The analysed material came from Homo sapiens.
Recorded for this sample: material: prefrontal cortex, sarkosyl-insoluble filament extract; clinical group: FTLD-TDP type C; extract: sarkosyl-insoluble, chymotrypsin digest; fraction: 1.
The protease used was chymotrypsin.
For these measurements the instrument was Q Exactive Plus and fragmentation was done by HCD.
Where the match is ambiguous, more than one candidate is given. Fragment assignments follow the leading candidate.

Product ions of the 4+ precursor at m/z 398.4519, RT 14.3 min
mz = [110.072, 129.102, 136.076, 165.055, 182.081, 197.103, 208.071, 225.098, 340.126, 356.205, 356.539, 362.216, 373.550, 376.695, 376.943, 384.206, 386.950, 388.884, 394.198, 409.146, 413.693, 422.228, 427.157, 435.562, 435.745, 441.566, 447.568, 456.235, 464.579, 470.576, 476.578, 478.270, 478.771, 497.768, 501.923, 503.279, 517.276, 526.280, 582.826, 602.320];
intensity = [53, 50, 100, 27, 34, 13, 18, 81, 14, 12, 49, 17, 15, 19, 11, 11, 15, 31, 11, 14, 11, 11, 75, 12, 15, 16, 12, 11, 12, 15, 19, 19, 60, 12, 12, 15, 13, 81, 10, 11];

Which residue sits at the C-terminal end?
Y (tyrosine).

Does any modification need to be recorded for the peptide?
The answer is no.

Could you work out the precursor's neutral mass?
1589.778 Da; that is (m/z − 1.00728) times 4.

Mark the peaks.
182.081,y1
497.768,y8++
526.280,y9++
582.826,y10++
388.884,y10+++
456.235,y12+++
501.923,y13+++
376.695,y13++++
225.098,b2
427.157,b4
441.566,b12+++
470.576,b13+++
517.276,y9-H2O++
409.146,b4-H2O
197.103,a2
394.198,prec-NH3++++
340.126,HSD internal
110.072,immonium H
136.076,immonium Y
376.943,y13++++ iso1

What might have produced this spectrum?
SHSDLGKRPTKDSY
Est. probability: 99%